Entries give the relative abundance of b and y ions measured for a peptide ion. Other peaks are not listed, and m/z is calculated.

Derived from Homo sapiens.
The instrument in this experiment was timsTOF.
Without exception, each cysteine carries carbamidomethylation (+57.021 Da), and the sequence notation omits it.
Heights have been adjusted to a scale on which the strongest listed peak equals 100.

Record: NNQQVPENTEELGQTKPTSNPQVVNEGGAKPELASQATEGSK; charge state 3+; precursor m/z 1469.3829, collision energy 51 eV
pic 485.210 / 60 [b(4)]
pic 584.279 / 84 [b(5)]
pic 720.352 / 100 [y(7)]
pic 810.374 / 12 [b(7)]
pic 1298.646 / 38 [y(26)²⁺]

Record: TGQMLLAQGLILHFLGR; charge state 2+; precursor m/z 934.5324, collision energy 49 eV
pic 287.135 / 31 [b(3)]
pic 345.224 / 86 [y(3)]
pic 492.293 / 68 [y(4)]
pic 531.260 / 41 [b(5)]
pic 629.352 / 50 [y(5)]
pic 715.381 / 56 [b(7)]
pic 742.436 / 34 [y(6)]
pic 1025.625 / 52 [y(9)]
pic 1153.684 / 100 [y(10)]
pic 1224.721 / 20 [y(11)]
pic 1337.805 / 8 [y(12)]

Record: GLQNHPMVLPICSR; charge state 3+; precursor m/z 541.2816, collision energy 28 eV
pic 422.182 / 79 [y(3)]
pic 535.266 / 51 [y(4)]
pic 550.273 / 39 [b(5)]
pic 632.318 / 100 [y(5)]
pic 778.366 / 26 [b(7)]
pic 877.435 / 43 [b(8)]
pic 990.519 / 41 [b(9)]
pic 1072.564 / 55 [y(9)]

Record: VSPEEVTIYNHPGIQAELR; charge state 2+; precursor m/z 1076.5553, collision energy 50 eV
pic 288.203 / 68 [y(2)]
pic 413.203 / 79 [b(4)]
pic 488.283 / 67 [y(4)]
pic 542.246 / 66 [b(5)]
pic 616.341 / 65 [y(5)]
pic 641.314 / 100 [b(6)]
pic 742.362 / 23 [b(7)]
pic 786.447 / 37 [y(7)]
pic 883.500 / 46 [y(8)]
pic 1018.509 / 55 [b(9)]
pic 1020.559 / 23 [y(9)]
pic 1297.665 / 28 [y(11)]

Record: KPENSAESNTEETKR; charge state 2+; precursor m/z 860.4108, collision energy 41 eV
pic 533.304 / 100 [y(4)]
pic 627.310 / 74 [b(6)]
pic 756.352 / 23 [b(7)]
pic 763.394 / 12 [y(6)]
pic 843.384 / 98 [b(8)]
pic 877.437 / 73 [y(7)]
pic 964.469 / 66 [y(8)]
pic 1164.549 / 12 [y(10)]
pic 1417.608 / 22 [b(13)]
pic 1494.667 / 22 [y(13)]

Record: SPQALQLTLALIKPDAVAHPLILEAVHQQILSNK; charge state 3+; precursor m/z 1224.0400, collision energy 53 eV
pic 348.188 / 49 [y(3)]
pic 384.188 / 56 [b(4)]
pic 497.272 / 47 [b(5)]
pic 625.330 / 9 [b(6)]
pic 702.414 / 62 [y(6)]
pic 738.414 / 45 [b(7)]
pic 839.462 / 63 [b(8)]
pic 952.546 / 46 [b(9)]
pic 984.568 / 79 [b(19)²⁺]
pic 1023.583 / 47 [b(10)]
pic 1136.667 / 32 [b(11)]
pic 1137.637 / 100 [y(10)]
pic 1147.137 / 50 [y(21)²⁺]
pic 1249.751 / 83 [b(12)]

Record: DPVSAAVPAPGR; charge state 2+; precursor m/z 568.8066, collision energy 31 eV
pic 312.155 / 39 [b(3)]
pic 329.193 / 14 [y(3)]
pic 399.187 / 62 [b(4)]
pic 400.230 / 27 [y(4)]
pic 470.225 / 30 [b(5)]
pic 497.283 / 62 [y(5)]
pic 541.262 / 27 [b(6)]
pic 596.352 / 51 [y(6)]
pic 640.330 / 20 [b(7)]
pic 667.389 / 71 [y(7)]
pic 738.426 / 59 [y(8)]
pic 808.420 / 60 [b(9)]
pic 825.458 / 100 [y(9)]
pic 924.526 / 17 [y(10)]
pic 1021.579 / 9 [y(11)]

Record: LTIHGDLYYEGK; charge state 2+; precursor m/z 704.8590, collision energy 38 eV
pic 204.134 / 43 [y(2)]
pic 333.177 / 67 [y(3)]
pic 465.282 / 57 [b(4)]
pic 496.240 / 49 [y(4)]
pic 522.303 / 34 [b(5)]
pic 637.330 / 55 [b(6)]
pic 659.304 / 49 [y(5)]
pic 750.414 / 30 [b(7)]
pic 772.388 / 41 [y(6)]
pic 887.415 / 33 [y(7)]
pic 913.478 / 25 [b(8)]
pic 944.436 / 100 [y(8)]
pic 1076.541 / 36 [b(9)]
pic 1081.495 / 16 [y(9)]
pic 1205.584 / 13 [b(10)]

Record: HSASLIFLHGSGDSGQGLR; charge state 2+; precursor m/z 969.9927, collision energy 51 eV
pic 383.167 / 60 [b(4)]
pic 496.251 / 43 [b(5)]
pic 609.336 / 88 [b(6)]
pic 617.337 / 100 [y(6)]
pic 756.404 / 90 [b(7)]
pic 789.385 / 76 [y(8)]
pic 869.488 / 97 [b(8)]
pic 876.417 / 83 [y(9)]
pic 933.438 / 33 [y(10)]
pic 1063.568 / 22 [b(10)]
pic 1070.497 / 66 [y(11)]
pic 1183.581 / 84 [y(12)]

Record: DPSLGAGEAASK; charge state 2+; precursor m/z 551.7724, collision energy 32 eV
pic 234.145 / 38 [y(2)]
pic 305.182 / 64 [y(3)]
pic 413.203 / 100 [b(4)]
pic 470.225 / 61 [b(5)]
pic 541.262 / 68 [b(6)]
pic 798.363 / 60 [b(9)]
pic 803.426 / 41 [y(9)]
pic 869.400 / 37 [b(10)]
pic 890.458 / 40 [y(10)]
pic 956.432 / 54 [b(11)]

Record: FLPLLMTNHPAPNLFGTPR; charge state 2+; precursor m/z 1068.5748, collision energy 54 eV
pic 272.172 / 53 [y(2)]
pic 358.213 / 40 [b(3)]
pic 430.241 / 42 [y(4)]
pic 577.309 / 94 [y(5)]
pic 584.381 / 52 [b(5)]
pic 901.489 / 100 [y(8)]
pic 972.526 / 11 [y(9)]
pic 1067.571 / 64 [b(9)]
pic 1069.579 / 74 [y(10)]
pic 1206.638 / 23 [y(11)]
pic 1235.661 / 10 [b(11)]
pic 1320.681 / 56 [y(12)]
pic 1421.728 / 12 [y(13)]

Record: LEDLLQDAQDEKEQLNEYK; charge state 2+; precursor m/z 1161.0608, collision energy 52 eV
pic 358.161 / 49 [b(3)]
pic 471.245 / 32 [b(4)]
pic 553.262 / 100 [y(4)]
pic 584.329 / 54 [b(5)]
pic 666.346 / 75 [y(5)]
pic 712.388 / 48 [b(6)]
pic 827.415 / 49 [b(7)]
pic 1180.584 / 70 [y(9)]
pic 1494.707 / 90 [y(12)]

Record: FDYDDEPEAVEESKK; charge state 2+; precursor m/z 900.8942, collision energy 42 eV
pic 426.166 / 90 [b(3)]
pic 491.282 / 50 [y(4)]
pic 541.193 / 71 [b(4)]
pic 785.262 / 98 [b(6)]
pic 919.473 / 60 [y(8)]
pic 1016.526 / 100 [y(9)]
pic 1145.568 / 43 [y(10)]
pic 1181.463 / 10 [b(10)]
pic 1260.595 / 44 [y(11)]

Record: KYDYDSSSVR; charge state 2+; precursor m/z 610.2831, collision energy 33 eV
pic 407.193 / 52 [b(3)]
pic 535.283 / 63 [y(5)]
pic 650.310 / 50 [y(6)]
pic 772.315 / 18 [b(6)]
pic 813.374 / 44 [y(7)]
pic 928.401 / 65 [y(8)]
pic 1091.464 / 100 [y(9)]